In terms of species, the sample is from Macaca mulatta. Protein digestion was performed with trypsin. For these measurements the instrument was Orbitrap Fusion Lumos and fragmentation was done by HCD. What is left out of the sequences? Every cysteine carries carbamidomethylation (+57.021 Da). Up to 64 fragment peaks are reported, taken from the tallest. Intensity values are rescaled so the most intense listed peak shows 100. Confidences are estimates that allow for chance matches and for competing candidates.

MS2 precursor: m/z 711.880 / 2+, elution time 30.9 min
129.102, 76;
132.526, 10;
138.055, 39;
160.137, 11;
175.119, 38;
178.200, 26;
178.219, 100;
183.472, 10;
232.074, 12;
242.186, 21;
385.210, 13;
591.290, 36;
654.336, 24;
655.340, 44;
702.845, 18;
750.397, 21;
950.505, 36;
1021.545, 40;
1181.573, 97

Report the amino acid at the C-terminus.
R, arginine.

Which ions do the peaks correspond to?
175.119 = y1, 750.397 = y6, 950.505 = y8, 1021.545 = y9, 1181.573 = y10, 591.290 = y10++, 655.340 = y11++, 242.186 = b2, 232.074 = internal CA

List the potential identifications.
LKCASLQKFGDR, almost certain, 99%

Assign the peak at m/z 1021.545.
m/z 1021.545 = y9; the last 9 residues (ASLQKFGDR), charge 1+.

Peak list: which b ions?
b2.

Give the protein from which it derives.
Albumin (ALB, Q28522), residues 214 to 225; the same sequence is also encoded elsewhere (other genes: 1).

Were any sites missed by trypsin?
2, after K2 and K8.